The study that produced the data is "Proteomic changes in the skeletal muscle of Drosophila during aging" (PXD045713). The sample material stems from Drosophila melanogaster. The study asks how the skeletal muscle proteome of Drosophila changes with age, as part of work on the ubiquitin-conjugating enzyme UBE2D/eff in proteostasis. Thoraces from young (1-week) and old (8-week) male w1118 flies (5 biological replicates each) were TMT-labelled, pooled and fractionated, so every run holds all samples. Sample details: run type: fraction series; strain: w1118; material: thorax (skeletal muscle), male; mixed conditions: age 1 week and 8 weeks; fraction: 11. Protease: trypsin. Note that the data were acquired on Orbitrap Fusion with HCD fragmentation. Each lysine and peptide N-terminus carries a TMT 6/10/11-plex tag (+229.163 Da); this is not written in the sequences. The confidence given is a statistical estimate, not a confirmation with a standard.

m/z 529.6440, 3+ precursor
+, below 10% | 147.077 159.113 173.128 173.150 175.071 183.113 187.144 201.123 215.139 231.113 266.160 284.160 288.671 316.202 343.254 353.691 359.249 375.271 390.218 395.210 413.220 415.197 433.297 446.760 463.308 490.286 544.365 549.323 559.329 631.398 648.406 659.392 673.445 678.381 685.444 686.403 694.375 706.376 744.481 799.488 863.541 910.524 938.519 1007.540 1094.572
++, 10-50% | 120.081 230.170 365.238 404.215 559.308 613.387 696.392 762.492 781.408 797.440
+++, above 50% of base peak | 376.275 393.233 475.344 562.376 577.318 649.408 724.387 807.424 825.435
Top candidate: YPSFTLSSVK, 0.99
Molecular formula: C69[13C]8H121N13[15N]2O20
Error: -1.2 ppm
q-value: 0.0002
Stretches of unproven order: none
Annotation:
- 376.275: y1
- 475.344: y2
- 562.376: y3
- 649.408: y4
- 762.492: y5
- 863.541: y6
- 549.323: y8++
- 393.233: b1
- 490.286: b2
- 577.318: b3
- 724.387: b4
- 825.435: b5
- 938.519: b6
- 359.249: y1-NH3
- 544.365: y3-H2O
- 631.398: y4-H2O
- 316.202: y4-H2O++
- 744.481: y5-H2O
- 559.308: b3-H2O
- 706.376: b4-H2O
- 807.424: b5-H2O
- 1007.540: b7-H2O
- 1094.572: b8-H2O
- 365.238: a1
- 696.392: a4
- 797.440: a5
- 910.524: a6
- 147.077: internal SS-CO
- 173.128: internal LS-CO
- 175.071: internal SS
- 183.113: internal LS-H2O
- 187.144: internal TL-CO
- 201.123: internal LS
- 215.139: internal TL
- 120.081: immonium F
- 230.170: intact tag